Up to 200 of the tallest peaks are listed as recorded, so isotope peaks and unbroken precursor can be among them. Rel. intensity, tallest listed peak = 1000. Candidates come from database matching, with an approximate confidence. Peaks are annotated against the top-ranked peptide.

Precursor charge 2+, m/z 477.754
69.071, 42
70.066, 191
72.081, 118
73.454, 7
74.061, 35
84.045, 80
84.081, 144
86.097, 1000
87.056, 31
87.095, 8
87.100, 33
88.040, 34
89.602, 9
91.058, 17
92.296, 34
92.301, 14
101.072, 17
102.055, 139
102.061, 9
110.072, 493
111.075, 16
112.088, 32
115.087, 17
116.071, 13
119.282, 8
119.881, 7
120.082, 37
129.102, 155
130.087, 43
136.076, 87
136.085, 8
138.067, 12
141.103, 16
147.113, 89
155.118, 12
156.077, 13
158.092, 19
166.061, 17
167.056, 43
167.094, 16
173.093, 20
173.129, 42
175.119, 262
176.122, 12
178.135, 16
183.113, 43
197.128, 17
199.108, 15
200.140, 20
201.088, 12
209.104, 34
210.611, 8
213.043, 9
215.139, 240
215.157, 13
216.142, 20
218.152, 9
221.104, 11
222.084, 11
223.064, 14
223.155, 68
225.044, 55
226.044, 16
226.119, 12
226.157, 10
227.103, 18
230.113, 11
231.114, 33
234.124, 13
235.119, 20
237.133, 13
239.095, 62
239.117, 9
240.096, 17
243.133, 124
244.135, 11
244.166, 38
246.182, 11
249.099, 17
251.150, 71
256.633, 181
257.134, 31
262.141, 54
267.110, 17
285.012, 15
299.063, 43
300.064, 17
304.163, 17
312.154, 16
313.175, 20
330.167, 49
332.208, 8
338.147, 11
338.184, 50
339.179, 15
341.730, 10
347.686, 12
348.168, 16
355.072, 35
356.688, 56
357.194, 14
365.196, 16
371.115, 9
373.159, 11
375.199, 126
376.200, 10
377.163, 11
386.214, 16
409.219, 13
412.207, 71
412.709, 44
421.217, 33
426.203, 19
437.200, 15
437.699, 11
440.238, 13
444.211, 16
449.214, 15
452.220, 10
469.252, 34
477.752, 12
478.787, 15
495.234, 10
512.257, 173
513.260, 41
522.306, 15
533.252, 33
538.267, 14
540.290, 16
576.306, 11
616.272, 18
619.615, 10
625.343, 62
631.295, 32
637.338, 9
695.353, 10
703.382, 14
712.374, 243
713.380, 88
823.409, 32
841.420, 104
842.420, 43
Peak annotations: 84.045 immonium E-H2O | 86.097 immonium L/I | 87.100 immonium L/I M+1 | 102.055 immonium E | 110.072 immonium H | 111.075 immonium H M+1 | 112.088 immonium R-NH3 | 158.092 y1-NH3 | 173.093 int. AE-CO | 175.119 y1 | 176.122 y1 M+1 | 201.088 int. AE | 209.104 int. HA | 215.139 a2 | 216.142 a2 M+1 | 223.155 int. LH-CO | 243.133 b2 | 244.135 b2 M+1 | 251.150 int. LH | 256.633 y4++ | 257.134 y4++ M+1 | 304.163 y2 | 312.154 b3-H2O | 313.175 y5++ | 330.167 b3 | 338.147 int. HAE | 338.184 int. SLH | 347.686 y6-H2O++ | 356.688 y6++ | 357.194 y3-H2O | 375.199 y3 | 376.200 y3 M+1 | 409.219 int. SLHA | 412.207 y7-H2O++ | 412.709 y7-H2O++ M+1 | 421.217 y7++ | 477.752 precursor++ | 495.234 y4-NH3 | 512.257 y4 | 513.260 y4 M+1 | 625.343 y5 | 695.353 y6-NH3 | 712.374 y6 | 713.380 y6 M+1 | 823.409 y7-H2O | 841.420 y7 | 842.420 y7 M+1
Putative IDs:
  IESLHAER	99%
Molecular formula: C40H67N13O14
Calculated monoisotopic mass: 953.4930 Da
Observed mass: 953.493 Da
Order not fixed by the main ion series: none

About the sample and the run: Protease for the digest: trypsin. Fragmentation used: HCD.